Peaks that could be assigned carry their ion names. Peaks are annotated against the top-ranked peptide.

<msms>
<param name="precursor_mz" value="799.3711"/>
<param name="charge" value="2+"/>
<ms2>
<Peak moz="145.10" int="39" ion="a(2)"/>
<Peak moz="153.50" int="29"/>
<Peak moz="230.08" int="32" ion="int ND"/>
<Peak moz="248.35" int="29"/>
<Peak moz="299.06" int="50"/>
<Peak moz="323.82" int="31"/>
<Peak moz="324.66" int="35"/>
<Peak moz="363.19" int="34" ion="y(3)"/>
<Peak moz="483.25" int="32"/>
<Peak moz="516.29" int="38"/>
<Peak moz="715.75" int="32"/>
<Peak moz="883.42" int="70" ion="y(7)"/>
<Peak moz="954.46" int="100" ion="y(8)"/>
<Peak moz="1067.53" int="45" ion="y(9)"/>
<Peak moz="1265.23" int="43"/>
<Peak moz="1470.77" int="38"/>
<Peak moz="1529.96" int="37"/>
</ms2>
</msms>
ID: TANDELAEYLDSTR (0.90)
PTMs: none | Mass error: +0.6 ppm | Bond coverage: 4 of 13 | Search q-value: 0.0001 | Protein match: Myosin-3 (myo-3, P12844) | Location: 1499-1512 | Neutral mass: 1596.728 Da | Order taken from the database: T1-E5, E8-D11, S12-R14

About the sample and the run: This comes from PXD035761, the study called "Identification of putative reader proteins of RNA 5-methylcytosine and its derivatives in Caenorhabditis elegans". The sample comes from Caenorhabditis elegans. Recorded for this sample: material: whole worm lysate, RNA bait pulldown; time: gravid adult; medium: NGM plates with E. coli HB101. Proteolysis was carried out with trypsin. Measurements were performed with Q Exactive as the instrument. The software merged each recognised isotope cluster into one peak at charge 1.